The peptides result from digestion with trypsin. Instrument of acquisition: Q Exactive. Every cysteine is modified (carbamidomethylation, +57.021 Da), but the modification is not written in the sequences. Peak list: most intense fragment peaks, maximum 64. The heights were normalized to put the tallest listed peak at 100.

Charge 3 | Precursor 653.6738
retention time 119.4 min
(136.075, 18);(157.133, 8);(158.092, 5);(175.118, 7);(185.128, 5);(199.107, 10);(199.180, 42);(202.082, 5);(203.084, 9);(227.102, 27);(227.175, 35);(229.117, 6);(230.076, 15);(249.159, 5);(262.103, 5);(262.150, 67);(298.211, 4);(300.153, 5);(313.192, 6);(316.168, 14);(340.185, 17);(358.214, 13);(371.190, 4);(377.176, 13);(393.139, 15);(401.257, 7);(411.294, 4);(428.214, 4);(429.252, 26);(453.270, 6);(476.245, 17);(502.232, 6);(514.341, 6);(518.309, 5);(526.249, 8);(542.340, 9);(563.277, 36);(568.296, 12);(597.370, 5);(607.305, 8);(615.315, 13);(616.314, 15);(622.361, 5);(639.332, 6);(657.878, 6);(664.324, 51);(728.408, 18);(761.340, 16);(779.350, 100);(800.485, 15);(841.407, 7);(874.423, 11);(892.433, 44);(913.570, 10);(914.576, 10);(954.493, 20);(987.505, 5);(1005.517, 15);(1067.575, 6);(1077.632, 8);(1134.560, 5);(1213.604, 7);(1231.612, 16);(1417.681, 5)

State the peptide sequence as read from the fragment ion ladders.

From precursor m/z 653.6738 and charge 3+, the neutral mass comes to 1958.000 Da.

The y series goes from the C-terminus, and its starting value is water plus a proton (19.018):
y1 175.118: +156.100 = R
y2 262.150: +87.032 = S
y3 377.176: +115.026 = D
y4 476.245: +99.069 = V
y5 563.277: +87.032 = S
y6 664.324: +101.047 = T
y7 779.350: +115.026 = D
y8 892.433: +113.083 = L/I
y9 1005.517: +113.084 = L/I
y10 1134.560: +129.043 = E
y11 1231.612: +97.052 = P
y? 1417.681: +186.069 = perhaps W, or A + D, or E + G (order unknown)
From the final y ion to the full peptide (MH+): 541.33 = an unassigned stretch

From a start of one proton (1.007), the b ions read from the N-terminal end:
b2 227.175: +226.168 = perhaps L/I + L/I
b3 358.214: +131.039 = M
b4 429.252: +71.038 = A
b5 542.340: +113.088 = L/I
b? 954.493: +412.153 = an unassigned stretch
b? 1067.575: +113.082 = L/I

Together the steps give [gap 226.168]MAL[gap 186.069]PELLDTSVDSR, with each open stretch written as its mass. Each L may be isoleucine.

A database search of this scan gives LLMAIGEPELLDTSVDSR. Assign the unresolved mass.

The gap of 226.168 is LL, calculated 226.168.
The gap of 186.069 is GE, calculated 186.064.
Total: 1958.003 Da calculated, 1958.000 Da from the precursor.

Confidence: 99%
Matched peaks:
y7 779.350
y2 262.150
y6 664.324
y8 892.433
a2 199.180
y5 563.277
b2 227.175
EP internal 227.102
b4 429.252
b9 954.493
y4 476.245
PEL internal 340.185
y11 1231.612
y7-H2O 761.340
y9 1005.517
y11++ 616.314
LMA internal 316.168
y3 377.176
b3 358.214
PELLD internal 568.296
y8-H2O 874.423
EP-CO internal 199.107
MA internal 203.084
b5 542.340
AI-CO internal 157.133
y11-H2O++ 607.305
y1 175.118
y11-H2O 1213.604
a4 401.257
PELL internal 453.270
b10 1067.575
LD internal 229.117
a5 514.341
AI internal 185.128
y10 1134.560
y9-H2O 987.505
y13 1417.681
y1-NH3 158.092
IGE internal 300.153
AIGE internal 371.190